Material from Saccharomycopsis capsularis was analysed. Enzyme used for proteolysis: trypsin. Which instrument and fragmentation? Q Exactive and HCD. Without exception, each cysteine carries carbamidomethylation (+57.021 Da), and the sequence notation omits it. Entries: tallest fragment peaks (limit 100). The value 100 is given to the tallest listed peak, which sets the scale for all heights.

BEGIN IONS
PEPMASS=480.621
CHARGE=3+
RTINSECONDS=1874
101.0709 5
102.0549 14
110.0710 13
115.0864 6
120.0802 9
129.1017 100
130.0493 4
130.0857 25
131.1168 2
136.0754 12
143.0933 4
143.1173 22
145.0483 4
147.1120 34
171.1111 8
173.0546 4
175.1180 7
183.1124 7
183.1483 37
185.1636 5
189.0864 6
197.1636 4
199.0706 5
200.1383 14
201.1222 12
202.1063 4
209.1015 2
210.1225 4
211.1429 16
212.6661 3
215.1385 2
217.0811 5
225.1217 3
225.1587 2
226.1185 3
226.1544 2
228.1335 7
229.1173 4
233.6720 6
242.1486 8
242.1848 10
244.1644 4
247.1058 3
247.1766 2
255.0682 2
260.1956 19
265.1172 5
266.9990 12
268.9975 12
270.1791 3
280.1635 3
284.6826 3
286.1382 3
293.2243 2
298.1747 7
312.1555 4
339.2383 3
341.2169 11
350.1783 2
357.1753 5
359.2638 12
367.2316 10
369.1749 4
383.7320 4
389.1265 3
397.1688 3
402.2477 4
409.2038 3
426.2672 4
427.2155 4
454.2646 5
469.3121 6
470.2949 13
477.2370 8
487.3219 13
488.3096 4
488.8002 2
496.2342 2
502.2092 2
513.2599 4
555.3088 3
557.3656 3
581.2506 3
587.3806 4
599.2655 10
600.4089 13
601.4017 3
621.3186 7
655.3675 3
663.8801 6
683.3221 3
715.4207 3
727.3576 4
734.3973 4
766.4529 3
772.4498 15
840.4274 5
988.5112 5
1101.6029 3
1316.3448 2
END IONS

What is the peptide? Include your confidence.
  IKPLSEGDIQVLK 99%

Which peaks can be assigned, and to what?
- y1, 147.1120
- y2, 260.1956
- y3, 359.2638
- y4, 487.3219
- y4 2+, 244.1644
- y5, 600.4089
- y7, 772.4498
- y10, 1101.6029
- y12 2+, 663.8801
- b2, 242.1848
- b3, 339.2383
- b5 2+, 270.1791
- y1-H2O, 129.1017
- y1-NH3, 130.0857
- y4-H2O, 469.3121
- y4-NH3, 470.2949
- y12-NH3 2+, 655.3675
- b2-NH3, 225.1587
- int PLS-H2O, 280.1635
- int GDI, 286.1382
- int PLS, 298.1747
- int IQV, 341.2169
- int DIQ, 357.1753
- int SEGD, 389.1265
- int KPLS, 426.2672
- int PLSE, 427.2155
- int PLSEGD, 599.2655
- immonium Q, 101.0709
- immonium E, 102.0549

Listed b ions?
b2, b3 and b5.

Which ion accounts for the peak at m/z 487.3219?
m/z 487.3219 is due to y4, that is, the last 4 residues (QVLK), charge 1+.